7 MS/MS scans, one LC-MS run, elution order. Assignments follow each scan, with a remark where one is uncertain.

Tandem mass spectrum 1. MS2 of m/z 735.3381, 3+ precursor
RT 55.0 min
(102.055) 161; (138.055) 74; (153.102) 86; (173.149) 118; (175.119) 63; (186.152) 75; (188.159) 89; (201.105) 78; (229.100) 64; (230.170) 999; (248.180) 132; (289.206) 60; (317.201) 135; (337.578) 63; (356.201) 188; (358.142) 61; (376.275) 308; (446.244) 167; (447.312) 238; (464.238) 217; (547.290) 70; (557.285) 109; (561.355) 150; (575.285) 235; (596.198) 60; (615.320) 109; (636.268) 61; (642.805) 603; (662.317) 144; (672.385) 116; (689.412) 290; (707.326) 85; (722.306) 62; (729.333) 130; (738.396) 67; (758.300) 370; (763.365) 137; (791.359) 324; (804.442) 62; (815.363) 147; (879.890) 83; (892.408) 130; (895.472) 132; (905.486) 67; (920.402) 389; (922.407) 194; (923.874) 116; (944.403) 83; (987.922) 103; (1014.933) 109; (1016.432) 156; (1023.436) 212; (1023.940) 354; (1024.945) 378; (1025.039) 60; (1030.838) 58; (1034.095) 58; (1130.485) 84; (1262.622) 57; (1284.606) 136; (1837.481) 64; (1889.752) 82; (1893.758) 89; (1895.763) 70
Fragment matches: 102.055 E immonium, 201.105 internal PM-CO, 229.100 internal PM, 230.170 whole tag, 289.206 a1, 317.201 b1, 358.142 internal EPM, 376.275 y1, 446.244 b2, 447.312 y2, 547.290 a3, 561.355 y3, 575.285 b3, 596.198 internal PME[Cation:Na]TD, 642.805 y9++, 662.317 b4, 672.385 y4-NH3, 689.412 y4, 707.326 y10++, 729.333 p-H2O+++, 763.365 a5, 791.359 b5, 804.442 y5, 815.363 y12++, 879.890 y13++, 892.408 a6, 905.486 y6, 920.402 b6, 944.403 y14++, 1130.485 b8-H2O, 1284.606 y9
Call: [TMT6plex]-SEESEEPMETDQNAK[TMT6plex] plus a sodium ion in place of a proton (+21.982 Da), site not determined
Confidence: 90%
Neutral mass: 2202.992 Da

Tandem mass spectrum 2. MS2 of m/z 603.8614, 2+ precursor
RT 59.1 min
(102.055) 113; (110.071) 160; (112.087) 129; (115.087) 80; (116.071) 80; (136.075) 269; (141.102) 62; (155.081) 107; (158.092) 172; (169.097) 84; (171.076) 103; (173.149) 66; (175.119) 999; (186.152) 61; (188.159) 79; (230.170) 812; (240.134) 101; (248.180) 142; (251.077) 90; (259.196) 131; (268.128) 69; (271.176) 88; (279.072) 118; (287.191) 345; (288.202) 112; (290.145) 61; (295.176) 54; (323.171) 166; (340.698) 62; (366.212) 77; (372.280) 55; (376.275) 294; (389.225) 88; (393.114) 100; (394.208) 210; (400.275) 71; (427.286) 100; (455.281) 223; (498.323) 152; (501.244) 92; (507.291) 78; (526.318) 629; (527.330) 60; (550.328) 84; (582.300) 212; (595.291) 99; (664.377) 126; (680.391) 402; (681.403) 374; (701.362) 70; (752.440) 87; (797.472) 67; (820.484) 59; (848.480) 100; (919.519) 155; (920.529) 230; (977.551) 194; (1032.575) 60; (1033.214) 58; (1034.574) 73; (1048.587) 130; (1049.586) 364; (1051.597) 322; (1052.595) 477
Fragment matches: 112.087 R-NH3 immonium, 158.092 y1-NH3, 175.119 y1, 230.170 whole tag, 240.134 internal PAA, 259.196 a1, 271.176 y2-NH3, 287.191 b1, 288.202 y2, 323.171 internal APGP, 394.208 internal PAAPG, 427.286 a3, 455.281 b3, 498.323 a4, 507.291 internal PGPAAI, 526.318 b4, 527.330 y5, 664.377 y7-NH3, 680.391 b6, 681.403 y7, 752.440 y8, 820.484 a8, 848.480 b8, 919.519 b9, 920.529 y10
Call: [TMT6plex]-GPAAPGPAAIR
Confidence: 99%
Mods: a TMT 6/10/11-plex tag on the N-terminus; Chemical formula: C51[13C]4H92N15[15N]O14; Bonds covered: 7 of 10; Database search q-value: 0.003; Neutral mass: 1205.708 Da; Order not shown by the fragments: P2-A3, P5-G6, P7-A8

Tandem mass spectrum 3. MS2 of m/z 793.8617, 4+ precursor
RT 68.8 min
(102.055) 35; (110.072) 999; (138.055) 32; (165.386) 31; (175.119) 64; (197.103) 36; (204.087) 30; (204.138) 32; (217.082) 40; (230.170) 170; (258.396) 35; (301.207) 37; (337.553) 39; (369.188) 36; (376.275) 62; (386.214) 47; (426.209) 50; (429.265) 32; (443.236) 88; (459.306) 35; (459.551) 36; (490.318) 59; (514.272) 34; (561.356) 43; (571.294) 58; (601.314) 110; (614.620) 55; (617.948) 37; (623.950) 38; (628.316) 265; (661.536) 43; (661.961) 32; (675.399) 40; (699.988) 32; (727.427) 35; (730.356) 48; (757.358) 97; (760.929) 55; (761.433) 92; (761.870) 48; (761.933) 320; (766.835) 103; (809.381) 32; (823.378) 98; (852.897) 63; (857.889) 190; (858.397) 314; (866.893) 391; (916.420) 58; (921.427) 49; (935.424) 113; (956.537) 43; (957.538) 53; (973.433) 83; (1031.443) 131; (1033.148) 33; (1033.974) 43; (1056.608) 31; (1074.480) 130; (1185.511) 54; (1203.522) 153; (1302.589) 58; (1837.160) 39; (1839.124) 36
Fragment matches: 102.055 E immonium, 110.072 H immonium, 175.119 y1, 217.082 internal SE, 230.170 whole tag, 301.207 b1, 369.188 y4-NH3, 386.214 y4, 426.209 y5-NH3, 429.265 b3, 443.236 y5, 514.272 y6, 571.294 y7, 601.314 b5, 623.950 b16+++, 628.316 y8, 699.988 b18+++, 730.356 b6, 757.358 y9, 766.835 b13++, 823.378 b14++, 857.889 b15-H2O++, 858.397 y10, 866.893 b15++, 916.420 b8, 935.424 b16++, 973.433 y11, 1031.443 b9, 1074.480 y12, 1185.511 y13-H2O, 1203.522 y13, 1302.589 y14
Call: [TMT6plex]-AGAGDEADDERSELSHVETDTEGGAGPGGR at M+1
Confidence: 99%
Mods: a TMT 6/10/11-plex tag on the N-terminus; Chemical formula: C123[13C]4H200N39[15N]O55; Bonds covered: 21 of 29; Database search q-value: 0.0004; Neutral mass: 3171.418 Da (M+1 peak); Order not shown by the fragments: G2-A3, G4-D5, A7-D8, E10-E13, P27-G29

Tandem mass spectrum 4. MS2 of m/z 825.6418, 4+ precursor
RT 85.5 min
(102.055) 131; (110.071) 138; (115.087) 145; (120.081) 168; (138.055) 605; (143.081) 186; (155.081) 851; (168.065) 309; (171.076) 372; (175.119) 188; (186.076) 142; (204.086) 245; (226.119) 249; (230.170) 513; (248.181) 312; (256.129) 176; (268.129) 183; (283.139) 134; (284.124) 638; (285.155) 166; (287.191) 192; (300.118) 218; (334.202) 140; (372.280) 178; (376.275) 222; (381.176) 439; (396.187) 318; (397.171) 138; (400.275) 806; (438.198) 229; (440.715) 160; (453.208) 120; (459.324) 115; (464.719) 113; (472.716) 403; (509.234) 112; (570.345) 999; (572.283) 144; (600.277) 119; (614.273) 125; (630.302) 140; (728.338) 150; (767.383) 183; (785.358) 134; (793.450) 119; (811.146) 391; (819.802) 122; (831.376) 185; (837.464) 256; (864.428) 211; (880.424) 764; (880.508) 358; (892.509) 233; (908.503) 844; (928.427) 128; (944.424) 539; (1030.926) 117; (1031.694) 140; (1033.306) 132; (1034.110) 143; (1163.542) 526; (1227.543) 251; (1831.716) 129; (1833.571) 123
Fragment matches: 102.055 E immonium, 120.081 F immonium, 175.119 y1, 230.170 whole tag, 268.129 internal P[Oxidation]GP, 283.139 internal GPQ, 284.124 internal PGE, 287.191 b1, 300.118 internal GEP[Oxidation], 372.280 a2, 381.176 internal P[Oxidation]GPP[Oxidation], 396.187 internal P[Oxidation]GPQ, 397.171 internal PGEP[Oxidation], 400.275 b2, 438.198 internal P[Oxidation]GPP[Oxidation]G, 440.715 y10-CH4SO++, 453.208 internal P[Oxidation]GPQG, 472.716 y10++, 509.234 internal P[Oxidation]GPP[Oxidation]GA, 570.345 b4, 600.277 internal P[Oxidation]GPQGF, 614.273 y13++, 630.302 y6, 767.383 y9-CH4SO, 831.376 y9, 837.464 b7, 880.424 y10-CH4SO, 880.508 a8, 908.503 b8, 944.424 y10, 1163.542 y13-CH4SO, 1227.543 y13
Call: [TMT6plex]-GLP[Oxidation]GPP[Oxidation]GAP[Oxidation]GPQGFQGPPGEPGEP[Oxidation]GGSGPM[Oxidation]GPR
Confidence: 15%
Runners-up: [TMT6plex]-GLP[Oxidation]GPP[Oxidation]GAPGPQGFQGPP[Oxidation]GEPGEP[Oxidation]GGSGPM[Oxidation]GPR [15%]
These differ only in where the modification sits.
Neutral mass: 3298.538 Da

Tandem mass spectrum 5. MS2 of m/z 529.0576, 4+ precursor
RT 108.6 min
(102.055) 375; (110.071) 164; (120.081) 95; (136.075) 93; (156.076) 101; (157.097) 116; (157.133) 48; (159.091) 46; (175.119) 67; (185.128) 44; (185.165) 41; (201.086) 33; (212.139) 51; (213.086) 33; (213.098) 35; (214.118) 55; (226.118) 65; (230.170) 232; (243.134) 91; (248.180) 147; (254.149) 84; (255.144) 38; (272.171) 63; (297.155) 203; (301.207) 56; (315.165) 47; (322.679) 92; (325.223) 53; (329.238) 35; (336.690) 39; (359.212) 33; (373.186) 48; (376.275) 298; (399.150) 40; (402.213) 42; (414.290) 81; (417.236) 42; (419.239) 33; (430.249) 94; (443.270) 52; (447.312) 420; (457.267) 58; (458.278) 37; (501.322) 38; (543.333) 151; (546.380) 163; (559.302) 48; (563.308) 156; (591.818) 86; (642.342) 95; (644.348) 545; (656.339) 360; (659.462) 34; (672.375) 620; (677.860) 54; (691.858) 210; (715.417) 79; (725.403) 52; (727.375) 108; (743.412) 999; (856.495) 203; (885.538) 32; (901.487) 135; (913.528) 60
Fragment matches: 102.055 E immonium, 230.170 whole tag, 359.212 b1, 376.275 y1, 399.150 internal PDGE, 447.312 y2, 457.267 b6++, 546.380 y3, 563.308 b8++, 591.818 b9++, 656.339 b10++, 659.462 y4, 691.858 b11++, 727.375 b12++, 885.538 a6, 913.528 b6
Call: [TMT6plex]-ERDLGIPDGEAALVAK[TMT6plex] at M+1
Confidence: 99%
Mods: a TMT 6/10/11-plex tag on the N-terminus and a TMT 6/10/11-plex tag on K16; Chemical formula: C87[13C]8H160N22[15N]2O29; Bonds covered: 10 of 15; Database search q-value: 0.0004; Neutral mass: 2112.201 Da (M+1 peak); Order not shown by the fragments: R2-I6, P7-D8

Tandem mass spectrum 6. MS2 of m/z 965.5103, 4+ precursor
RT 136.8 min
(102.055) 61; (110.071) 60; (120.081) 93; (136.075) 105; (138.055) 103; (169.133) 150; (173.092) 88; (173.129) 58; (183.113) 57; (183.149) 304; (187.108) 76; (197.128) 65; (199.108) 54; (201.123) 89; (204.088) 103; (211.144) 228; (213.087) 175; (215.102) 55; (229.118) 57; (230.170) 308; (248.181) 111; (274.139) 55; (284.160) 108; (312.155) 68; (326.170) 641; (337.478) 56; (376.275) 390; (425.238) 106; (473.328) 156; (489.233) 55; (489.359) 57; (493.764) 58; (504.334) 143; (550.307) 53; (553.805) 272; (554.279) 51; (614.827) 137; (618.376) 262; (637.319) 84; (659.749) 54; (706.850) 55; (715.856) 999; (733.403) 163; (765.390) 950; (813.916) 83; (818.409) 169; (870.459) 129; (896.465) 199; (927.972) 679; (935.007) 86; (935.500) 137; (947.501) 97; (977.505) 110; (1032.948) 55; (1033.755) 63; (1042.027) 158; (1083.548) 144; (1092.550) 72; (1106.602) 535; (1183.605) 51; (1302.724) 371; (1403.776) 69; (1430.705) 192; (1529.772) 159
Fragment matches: 102.055 E immonium, 136.075 Y immonium, 169.133 internal VP-CO, 173.092 internal TA, 173.129 internal TV-CO, 183.113 internal TV-H2O, 183.149 internal PI-CO, 187.108 internal DV-CO, 197.128 internal VP, 199.108 internal TP, 201.123 internal TV, 211.144 internal PI, 215.102 internal DV, 229.118 internal ID, 230.170 whole tag, 274.139 internal TAT, 312.155 internal DVP, 326.170 internal PID, 376.275 y1, 425.238 internal DVPI, 489.233 internal PLYD, 493.764 b6++, 504.334 y2, 550.307 b7++, 553.805 y7++, 554.279 internal PIDVE, 614.827 b8++, 618.376 y3, 706.850 b10-H2O++, 715.856 b10++, 733.403 y4, 765.390 b11++, 813.916 b12++, 870.459 b13++, 896.465 y5, 927.972 b14++, 977.505 b15++, 1042.027 b16++, 1083.548 b17-H2O++, 1092.550 b17++, 1106.602 y7, 1183.605 b19-H2O++, 1302.724 y9, 1403.776 y10, 1430.705 b10, 1529.772 b11
Call: [TMT6plex]-RQQENTIESDVPIDVETVTATPVPLYDNQK[TMT6plex] at M+1
Confidence: 99%
Mods: a TMT 6/10/11-plex tag on the N-terminus and a TMT 6/10/11-plex tag on K30; Chemical formula: C162[13C]8H275N41[15N]2O58; Bonds covered: 19 of 29; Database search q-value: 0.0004; Neutral mass: 3858.012 Da (M+1 peak); Order not shown by the fragments: R1-T6, S9-D10, V18-A20, P22-V23, P24-L25

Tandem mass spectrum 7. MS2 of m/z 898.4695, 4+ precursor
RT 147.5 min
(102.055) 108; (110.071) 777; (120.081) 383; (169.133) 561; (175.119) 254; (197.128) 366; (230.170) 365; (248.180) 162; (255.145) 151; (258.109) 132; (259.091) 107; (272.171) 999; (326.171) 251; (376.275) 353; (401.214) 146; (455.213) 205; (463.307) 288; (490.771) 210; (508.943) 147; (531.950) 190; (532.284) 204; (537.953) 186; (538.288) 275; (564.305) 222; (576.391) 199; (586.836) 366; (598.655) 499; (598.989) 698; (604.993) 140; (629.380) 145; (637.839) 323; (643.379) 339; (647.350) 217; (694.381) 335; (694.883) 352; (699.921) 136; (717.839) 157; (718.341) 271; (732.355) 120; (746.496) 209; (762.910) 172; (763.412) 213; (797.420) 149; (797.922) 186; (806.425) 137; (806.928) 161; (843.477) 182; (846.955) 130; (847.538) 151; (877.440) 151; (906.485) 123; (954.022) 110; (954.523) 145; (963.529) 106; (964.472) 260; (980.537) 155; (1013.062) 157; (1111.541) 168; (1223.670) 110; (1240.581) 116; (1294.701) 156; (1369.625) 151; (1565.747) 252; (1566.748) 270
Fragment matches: 102.055 E immonium, 110.071 H immonium, 120.081 F immonium, 169.133 internal VP-CO, 175.119 y1, 197.128 internal VP, 230.170 whole tag, 255.145 y2-NH3, 258.109 internal EQ, 259.091 internal EE, 272.171 y2, 326.171 internal PVE, 401.214 y3, 455.213 internal PVEE, 490.771 b7++, 508.943 b11+++, 537.953 b12+++, 538.288 b12+++ isotope, 564.305 b8++, 637.839 b9++, 647.350 y5, 694.381 b10++, 694.883 b10++ isotope, 762.910 b11++, 763.412 b11++ isotope, 797.420 b12-H2O++, 797.922 b12-H2O++ isotope, 806.425 b12++, 806.928 b12++ isotope, 843.477 b6, 846.955 b13-H2O++, 877.440 y7, 906.485 b14++, 954.022 b15-H2O++, 954.523 b15-H2O++ isotope, 964.472 y8, 980.537 b7, 1111.541 y9, 1240.581 y10, 1369.625 y11, 1565.747 y13, 1566.748 y13 isotope
Call: [TMT6plex]-LTAEQAHFFLHSVTLVPVEEFSTEFVEPR at M+2
Confidence: 99%
Mods: a TMT 6/10/11-plex tag on the N-terminus; Chemical formula: C164[13C]4H251N38[15N]O48; Bonds covered: 18 of 28; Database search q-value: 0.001; Neutral mass: 3589.849 Da (M+2 peak); Order not shown by the fragments: L1-A6, V13-T14, L15-V16, P17-V18, T23-E24, F25-V26

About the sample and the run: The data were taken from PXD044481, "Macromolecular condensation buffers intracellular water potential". The sample was taken from Mus musculus. The sample: material: primary lung fibroblasts; tmt channels: control, hypoosmotic, hyperosmotic, low temperature, high temperature (duplicates) mixed in one run. Digest: trypsin. Measured on Q Exactive (HCD).